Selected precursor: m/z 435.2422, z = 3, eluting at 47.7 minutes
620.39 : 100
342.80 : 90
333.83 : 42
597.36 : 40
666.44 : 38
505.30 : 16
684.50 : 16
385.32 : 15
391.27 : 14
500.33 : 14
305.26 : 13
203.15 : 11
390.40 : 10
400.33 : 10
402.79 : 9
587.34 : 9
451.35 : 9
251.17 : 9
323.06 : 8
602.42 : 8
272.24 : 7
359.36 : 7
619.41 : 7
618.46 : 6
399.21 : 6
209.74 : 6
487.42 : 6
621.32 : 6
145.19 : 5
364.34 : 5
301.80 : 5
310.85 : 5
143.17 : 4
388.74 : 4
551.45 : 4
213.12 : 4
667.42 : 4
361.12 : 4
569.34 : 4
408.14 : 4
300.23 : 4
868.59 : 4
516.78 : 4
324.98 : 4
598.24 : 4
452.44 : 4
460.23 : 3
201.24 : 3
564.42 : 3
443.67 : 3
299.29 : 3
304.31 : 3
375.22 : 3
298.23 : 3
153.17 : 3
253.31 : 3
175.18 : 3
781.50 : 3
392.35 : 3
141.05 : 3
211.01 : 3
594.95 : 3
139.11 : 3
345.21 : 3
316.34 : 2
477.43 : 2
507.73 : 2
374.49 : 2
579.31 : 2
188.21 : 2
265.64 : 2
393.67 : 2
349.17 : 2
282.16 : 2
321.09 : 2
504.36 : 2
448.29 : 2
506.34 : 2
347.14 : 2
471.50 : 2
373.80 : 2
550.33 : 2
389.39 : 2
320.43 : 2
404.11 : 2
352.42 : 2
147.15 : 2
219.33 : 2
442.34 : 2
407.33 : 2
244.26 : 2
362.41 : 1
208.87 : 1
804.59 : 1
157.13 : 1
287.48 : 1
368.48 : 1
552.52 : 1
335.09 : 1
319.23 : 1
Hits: {"(+304.21)-LSDPSDLPR": "confident"}
Mods: an iTRAQ 8-plex tag on the N-terminus; Molecular formula: C49[13C]7H94N15[15N]O19; Error: -3.0 ppm; Bond coverage: 7 of 8; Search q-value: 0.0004; Protein: Exocyst complex component 5 (Exoc5, P97878); Location: 433-441; Measured neutral mass: 1302.705 Da; Residues whose order the peaks leave open: L1-S2
Marked peaks: 175.18 is y1, 272.24 is y2, 385.32 is y3, 500.33 is y4, 587.34 is y5, 684.50 is y6, 342.80 is y6²⁺, 400.33 is y7²⁺, 505.30 is b2, 620.39 is b3, 402.79 is b5²⁺, 333.83 is y6-H2O²⁺, 391.27 is y7-H2O²⁺, 602.42 is b3-H2O, 451.35 is b6-H2O²⁺, 390.40 is a1, 477.43 is a2, 506.34 is b2+i, 621.32 is b3+i

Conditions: The sample is from Rattus rattus. Sample conditions: material: INS-1E insulinoma cells; strain: INS-1E. The digest was prepared with trypsin. Fragmentation was carried out by CID, with LTQ Orbitrap Velos as the instrument. MS2 resolution: low (0.5 m/z tolerance).